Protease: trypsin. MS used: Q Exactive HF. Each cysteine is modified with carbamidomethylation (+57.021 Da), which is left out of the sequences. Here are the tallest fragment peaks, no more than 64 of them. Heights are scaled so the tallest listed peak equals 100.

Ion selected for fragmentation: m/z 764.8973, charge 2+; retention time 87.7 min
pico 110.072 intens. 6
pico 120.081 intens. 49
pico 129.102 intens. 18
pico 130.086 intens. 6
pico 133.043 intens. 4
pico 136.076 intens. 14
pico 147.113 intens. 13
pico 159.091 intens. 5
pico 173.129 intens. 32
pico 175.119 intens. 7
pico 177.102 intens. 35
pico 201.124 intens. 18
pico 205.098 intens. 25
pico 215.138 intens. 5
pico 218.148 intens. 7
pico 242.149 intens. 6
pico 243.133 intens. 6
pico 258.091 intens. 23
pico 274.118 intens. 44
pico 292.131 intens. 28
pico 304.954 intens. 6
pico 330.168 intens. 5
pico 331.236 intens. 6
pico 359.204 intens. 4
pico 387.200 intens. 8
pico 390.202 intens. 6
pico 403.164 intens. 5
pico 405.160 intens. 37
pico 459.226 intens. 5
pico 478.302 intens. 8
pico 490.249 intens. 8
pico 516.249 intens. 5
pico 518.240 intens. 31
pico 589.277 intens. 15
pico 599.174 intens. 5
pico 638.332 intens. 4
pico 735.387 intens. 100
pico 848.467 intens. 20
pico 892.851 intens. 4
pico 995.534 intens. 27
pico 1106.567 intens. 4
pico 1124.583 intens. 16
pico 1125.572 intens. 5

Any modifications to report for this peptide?
Nope.

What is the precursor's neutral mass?
Computed: 1527.780 Da. Method: (m/z − 1.00728) × 2.

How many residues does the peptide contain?
Its length is 13 residues.

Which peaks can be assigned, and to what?
120.081 [F immonium], 129.102 [y1-H2O], 130.086 [y1-NH3], 133.043 [C(cam) immonium], 147.113 [y1], 177.102 [a2], 201.124 [y2-NH3], 205.098 [b2], 215.138 [int IE-CO], 218.148 [y2], 243.133 [int IE], 258.091 [int PC], 274.118 [b3-H2O], 292.131 [b3], 330.168 [int SIE], 331.236 [y3], 387.200 [b4-H2O], 390.202 [int IEF], 405.160 [int PCF], 478.302 [y4], 516.249 [b5-H2O], 518.240 [int FLPC], 589.277 [int PCFLA], 638.332 [y5], 735.387 [y6], 848.467 [y7], 995.534 [y8], 1106.567 [y9-H2O], 1124.583 [y9]

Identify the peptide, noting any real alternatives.
GFSIEFLPCFLAK
Confidence: 99%
Competing matches: -

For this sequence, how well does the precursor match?
The error is +0.3 ppm, given a calculated m/z of 764.8971.

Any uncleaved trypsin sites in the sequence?
None.

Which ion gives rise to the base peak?
m/z 735.387 corresponds to y6, i.e. the last 6 residues (PCFLAK), charge 1+.

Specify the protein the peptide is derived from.
Endonuclease/exonuclease/phosphatase domain-containing protein (DPMN_114028, A0A9D4KIN0), residues 108 to 120.